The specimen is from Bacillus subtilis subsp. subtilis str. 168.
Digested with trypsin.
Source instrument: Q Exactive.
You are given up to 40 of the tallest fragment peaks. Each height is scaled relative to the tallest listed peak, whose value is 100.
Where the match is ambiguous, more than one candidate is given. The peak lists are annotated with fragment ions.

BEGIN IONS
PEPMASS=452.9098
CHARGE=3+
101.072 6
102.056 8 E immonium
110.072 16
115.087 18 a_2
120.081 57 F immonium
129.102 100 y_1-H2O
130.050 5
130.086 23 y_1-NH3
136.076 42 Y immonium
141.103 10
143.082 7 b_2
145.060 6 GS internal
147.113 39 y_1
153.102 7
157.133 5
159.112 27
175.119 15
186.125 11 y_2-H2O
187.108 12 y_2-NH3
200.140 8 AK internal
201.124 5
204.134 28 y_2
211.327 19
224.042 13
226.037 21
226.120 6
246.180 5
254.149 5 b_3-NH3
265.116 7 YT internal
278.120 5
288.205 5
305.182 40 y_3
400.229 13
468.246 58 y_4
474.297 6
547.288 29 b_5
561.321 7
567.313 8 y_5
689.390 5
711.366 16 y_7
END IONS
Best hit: AAKFEVGSVYTGK
Confidence: 99%
Not ruled out: none
Modified residues: none
Elemental formula: C62H97N15O19
Theoretical neutral mass: 1355.7085 Da
Share of listed intensity explained: 72%
Backbone bonds with an ion: 8 of 12
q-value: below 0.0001
Measured neutral mass: 1355.708 Da
Order not fixed by the main ion series: K3-E5, G7-S8